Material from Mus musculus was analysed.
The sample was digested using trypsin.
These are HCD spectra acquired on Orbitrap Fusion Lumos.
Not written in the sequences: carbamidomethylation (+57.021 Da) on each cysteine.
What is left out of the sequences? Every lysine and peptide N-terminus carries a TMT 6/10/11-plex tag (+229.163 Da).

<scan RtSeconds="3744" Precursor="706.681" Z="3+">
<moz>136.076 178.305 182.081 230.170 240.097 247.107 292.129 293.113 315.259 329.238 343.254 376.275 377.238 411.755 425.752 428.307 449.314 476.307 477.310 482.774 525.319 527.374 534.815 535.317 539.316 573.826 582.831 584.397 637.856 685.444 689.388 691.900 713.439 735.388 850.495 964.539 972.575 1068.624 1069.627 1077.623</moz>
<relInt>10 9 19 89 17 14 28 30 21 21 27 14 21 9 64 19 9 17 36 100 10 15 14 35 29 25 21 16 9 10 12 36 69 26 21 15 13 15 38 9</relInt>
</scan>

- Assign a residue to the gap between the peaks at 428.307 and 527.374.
  They sit 99.067 apart, and that matches valine (V) (residue mass 99.068).

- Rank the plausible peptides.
  VVVGEHNLSQNDGTEQY [very high]

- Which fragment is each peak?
  y1 182.081 | b1 329.238 | b2 428.307 | b3 527.374 | b4 584.397 | b5 713.439 | b6 850.495 | b6 2+ 425.752 | b7 964.539 | b7 2+ 482.774 | b8 1077.623 | b8 2+ 539.316 | b9 2+ 582.831 | y2-H2O 292.129 | y2-NH3 293.113 | b9-H2O 2+ 573.826 | b10-H2O 2+ 637.856 | a5 685.444 | immonium Y 136.076 | intact tag 230.170